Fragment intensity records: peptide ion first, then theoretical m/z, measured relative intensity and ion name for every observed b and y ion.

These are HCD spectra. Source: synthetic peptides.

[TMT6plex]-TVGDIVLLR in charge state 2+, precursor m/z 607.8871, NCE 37
(175.119,100.0) y1
(288.203,10.0) y2
(331.218,33.0) b1
(401.287,8.0) y3
(430.286,13.0) b2
(487.308,5.0) b3
(500.355,6.0) y4
(602.335,98.0) b4
(613.440,79.0) y5
(715.419,54.0) b5
(728.466,3.0) y6
(785.488,14.0) y7
(814.487,55.0) b6
(884.556,18.0) y8
(927.571,28.0) b7
(1040.655,10.0) b8

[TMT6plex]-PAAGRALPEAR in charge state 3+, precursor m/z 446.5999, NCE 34
(175.119,23.0) y1
(236.629,7.0) y4(2+)
(246.156,84.0) y2
(341.714,19.0) b5(2+)
(375.199,1.0) y3
(377.232,5.0) b6(2+)
(398.260,5.0) b2
(433.774,20.0) b7(2+)
(469.297,6.0) b3
(470.770,2.0) y9(2+)
(472.251,31.0) y4
(482.301,4.0) b8(2+)
(506.288,2.0) y10(2+)
(526.319,4.0) b4
(546.822,100.0) b9(2+)
(582.340,18.0) b10(2+)
(585.336,6.0) y5
(656.373,9.0) y6

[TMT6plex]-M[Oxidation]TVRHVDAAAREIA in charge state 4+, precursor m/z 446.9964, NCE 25
(290.832,3.0) b5(3+)
(315.682,4.0) y6(2+)
(323.855,3.0) b6(3+)
(362.197,100.0) b7(3+)
(367.215,6.0) b4(2+)
(385.876,35.0) b8(3+)
(409.555,10.0) b9(3+)
(435.745,44.0) b5(2+)
(485.279,13.0) b6(2+)
(488.283,8.0) y4
(528.282,55.0) b12(3+)
(542.792,38.0) b7(2+)
(559.320,47.0) y5
(565.977,44.0) b13(3+)
(578.311,30.0) b8(2+)
(604.828,4.0) y11(2+)
(613.829,7.0) b9(2+)
(630.357,27.0) y6
(701.394,26.0) y7
(816.421,10.0) y8

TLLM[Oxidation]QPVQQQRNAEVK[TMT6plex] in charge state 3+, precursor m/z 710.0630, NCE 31
(215.139,18.4) b2
(328.223,8.2) b3
(376.276,12.2) y1
(475.258,4.1) b4
(475.344,6.1) y2
(537.317,4.1) y7(2+)
(601.346,10.2) y8(2+)
(603.317,2.0) b5
(665.375,12.2) y9(2+)
(670.361,4.1) b11(2+)
(700.370,4.1) b6
(714.910,6.1) y10(2+)
(763.436,100.0) y11(2+)
(789.467,2.0) y5
(827.465,34.7) y12(2+)
(900.983,18.4) y13(2+)
(957.525,10.2) y14(2+)

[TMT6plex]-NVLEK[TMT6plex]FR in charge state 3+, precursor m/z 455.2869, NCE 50
(175.119,45.0) y1
(322.187,8.0) y2
(340.226,1.0) y3(2+)
(344.213,100.0) b1
(443.282,51.0) b2
(461.290,1.0) y5(2+)
(556.366,16.0) b3
(679.445,1.0) y3
(685.408,9.0) b4
(808.488,1.0) y4
(921.572,1.0) y5

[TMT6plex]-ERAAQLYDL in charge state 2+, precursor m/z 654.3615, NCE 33
(132.102,2.0) y1
(247.129,7.0) y2
(329.198,2.0) b4(2+)
(359.213,2.0) b1
(393.227,9.0) b5(2+)
(410.192,2.0) y3
(449.769,16.0) b6(2+)
(515.314,1.0) b2
(531.301,24.0) b7(2+)
(588.814,100.0) b8(2+)
(657.388,2.0) b4
(785.447,4.0) b5
(898.531,5.0) b6
(1061.594,3.0) b7
(1176.621,1.0) b8

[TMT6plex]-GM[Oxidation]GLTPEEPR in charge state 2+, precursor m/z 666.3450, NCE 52
(175.119,51.0) y1
(272.172,100.0) y2
(287.192,14.0) b1
(401.214,5.0) y3
(491.249,3.0) b3
(604.333,1.0) b4
(627.310,12.0) y5
(898.463,4.0) y8

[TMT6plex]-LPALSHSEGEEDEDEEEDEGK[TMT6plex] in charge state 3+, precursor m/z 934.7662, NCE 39
(343.254,100.0) b1
(376.276,22.0) y1
(424.763,21.0) b6(2+)
(433.297,68.0) y2
(440.307,6.0) b2
(468.279,34.0) b7(2+)
(511.344,42.0) b3
(532.801,19.0) b8(2+)
(561.311,23.0) b9(2+)
(562.340,60.0) y3
(624.428,59.0) b4
(625.833,22.0) b10(2+)
(677.367,40.0) y4
(690.354,9.0) b11(2+)
(711.460,87.0) b5
(747.867,16.0) b12(2+)
(806.409,30.0) y5
(812.389,4.0) b13(2+)
(848.519,13.0) b6
(869.902,11.0) b14(2+)
(935.452,21.0) y6
(998.945,1.0) b16(2+)
(1064.495,16.0) y7
(1179.521,12.0) y8
(1230.522,2.0) y20(2+)
(1250.658,2.0) b10
(1308.564,6.0) y9
(1552.634,3.0) y11
(1738.698,1.0) y13

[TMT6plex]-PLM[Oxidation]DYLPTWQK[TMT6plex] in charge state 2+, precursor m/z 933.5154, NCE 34
(376.276,44.4) y1
(440.307,27.8) b2
(504.334,27.8) y2
(690.414,16.7) y3
(702.369,27.8) b4
(865.433,11.1) b5
(888.514,100.0) y5
(978.517,27.8) b6
(1001.598,16.7) y6
(1164.661,22.2) y7
(1279.688,11.1) y8